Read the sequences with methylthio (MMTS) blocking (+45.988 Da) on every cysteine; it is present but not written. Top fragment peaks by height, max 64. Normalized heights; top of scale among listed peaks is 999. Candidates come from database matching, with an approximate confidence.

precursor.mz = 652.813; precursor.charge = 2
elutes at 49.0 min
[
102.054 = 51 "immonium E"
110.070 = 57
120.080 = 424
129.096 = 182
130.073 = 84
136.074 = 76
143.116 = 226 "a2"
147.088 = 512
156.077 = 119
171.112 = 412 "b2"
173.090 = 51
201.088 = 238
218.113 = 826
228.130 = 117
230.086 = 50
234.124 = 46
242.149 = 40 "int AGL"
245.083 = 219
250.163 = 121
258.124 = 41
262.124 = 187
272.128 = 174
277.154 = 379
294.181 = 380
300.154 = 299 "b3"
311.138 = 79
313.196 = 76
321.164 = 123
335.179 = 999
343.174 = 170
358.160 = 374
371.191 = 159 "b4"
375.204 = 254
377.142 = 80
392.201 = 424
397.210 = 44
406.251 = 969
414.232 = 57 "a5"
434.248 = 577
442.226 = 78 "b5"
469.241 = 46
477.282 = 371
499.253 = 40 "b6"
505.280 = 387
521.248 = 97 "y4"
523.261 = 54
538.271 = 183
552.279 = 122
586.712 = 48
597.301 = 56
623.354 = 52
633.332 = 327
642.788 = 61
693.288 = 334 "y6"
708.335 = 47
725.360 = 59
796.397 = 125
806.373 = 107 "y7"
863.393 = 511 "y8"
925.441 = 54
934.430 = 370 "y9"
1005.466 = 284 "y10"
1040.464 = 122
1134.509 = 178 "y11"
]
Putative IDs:
1. VAEAAGLGDQMDK: firm, 99%
Elemental formula: C53H89N15O21S
Monoisotopic mass: 1303.6078 Da
Explained intensity: 23%
Bonds covered: 7 of 12
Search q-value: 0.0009
From protein: NAC-A/B domain-containing protein (HPBE_LOCUS7020, A0A183FJ63)
Protein positions: 45-57
Taxon: Heligmosomoides polygyrus
Order not fixed by the main ion series: V1-A2, G8-D9, Q10-K13

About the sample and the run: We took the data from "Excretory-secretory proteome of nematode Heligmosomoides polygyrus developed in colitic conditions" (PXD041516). Sample source (organism): Heligmosomoides polygyrus bakeri. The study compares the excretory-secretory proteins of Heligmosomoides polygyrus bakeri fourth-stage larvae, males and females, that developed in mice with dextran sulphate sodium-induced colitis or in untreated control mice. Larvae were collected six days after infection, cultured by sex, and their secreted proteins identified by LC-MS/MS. Experimental condition: material: excretory-secretory products; time: L4 stage (6 days post infection). The protease used was trypsin. The peptides were measured on LTQ Orbitrap Elite.